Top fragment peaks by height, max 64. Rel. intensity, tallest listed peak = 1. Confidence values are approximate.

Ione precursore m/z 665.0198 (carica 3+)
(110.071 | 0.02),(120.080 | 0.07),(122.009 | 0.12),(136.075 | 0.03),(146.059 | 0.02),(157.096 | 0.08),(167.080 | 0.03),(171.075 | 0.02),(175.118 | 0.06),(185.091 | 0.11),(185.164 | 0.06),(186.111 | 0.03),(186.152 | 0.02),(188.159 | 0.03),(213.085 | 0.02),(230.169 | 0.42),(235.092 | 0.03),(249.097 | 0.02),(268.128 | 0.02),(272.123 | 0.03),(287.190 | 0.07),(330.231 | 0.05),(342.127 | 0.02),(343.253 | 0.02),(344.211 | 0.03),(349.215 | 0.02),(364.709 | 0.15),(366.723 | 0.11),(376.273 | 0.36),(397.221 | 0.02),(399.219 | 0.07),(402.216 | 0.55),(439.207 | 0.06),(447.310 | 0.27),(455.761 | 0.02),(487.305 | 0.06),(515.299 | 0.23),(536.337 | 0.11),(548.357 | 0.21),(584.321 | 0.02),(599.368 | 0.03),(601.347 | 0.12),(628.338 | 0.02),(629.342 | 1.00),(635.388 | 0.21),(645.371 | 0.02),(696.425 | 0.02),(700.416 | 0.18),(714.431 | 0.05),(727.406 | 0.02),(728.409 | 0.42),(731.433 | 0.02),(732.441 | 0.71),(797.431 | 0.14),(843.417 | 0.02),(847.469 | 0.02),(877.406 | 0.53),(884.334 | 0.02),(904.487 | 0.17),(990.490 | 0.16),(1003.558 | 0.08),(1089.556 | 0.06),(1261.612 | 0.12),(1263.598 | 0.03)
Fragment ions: 376.273 is y1 +K[TMT6plex], 447.310 is y2 +A, 548.357 is y3 +T, 635.388 is y4 +S, 732.441 is y5 +P, 366.723 is y5(2+), 847.469 is y6 +D, 904.487 is y7 +G, 1003.558 is y8 +V, 287.190 is b1 +[TMT6plex]-G, 402.216 is b2 +D, 515.299 is b3 +I, 629.342 is b4 +N, 728.409 is b5 +V, 877.406 is b6 +C[Methylthio], 990.490 is b7 +I, 1089.556 is b8 +V, 1261.612 is b10 +GD, 714.431 is y5-H2O, 487.305 is a3, 601.347 is a4, 700.416 is a5, 157.096 is internal VG, 167.080 is internal PS-H2O, 185.091 is internal PS, 213.085 is internal DP, 272.123 is internal VGD, 230.169 is intact tag
First choice: [TMT6plex]-GDINVC[Methylthio]IVGDPSTAK[TMT6plex]
Certainty: confident, 99%
PTMs: a TMT 6/10/11-plex tag on the N-terminus, methylthio (MMTS) blocking on C6 and a TMT 6/10/11-plex tag on K15
Molecular formula: C79[13C]8H147N19[15N]2O27S2
Matched intensity: 81%
Backbone bonds with an ion: 14 of 14
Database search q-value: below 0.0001
Neutral mass: 1992.038 Da
Stretches of unproven order: none

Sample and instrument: The study's record names Mus musculus and Rattus norvegicus. Peptides were produced with trypsin as the protease. Spectra were acquired on Q Exactive HF.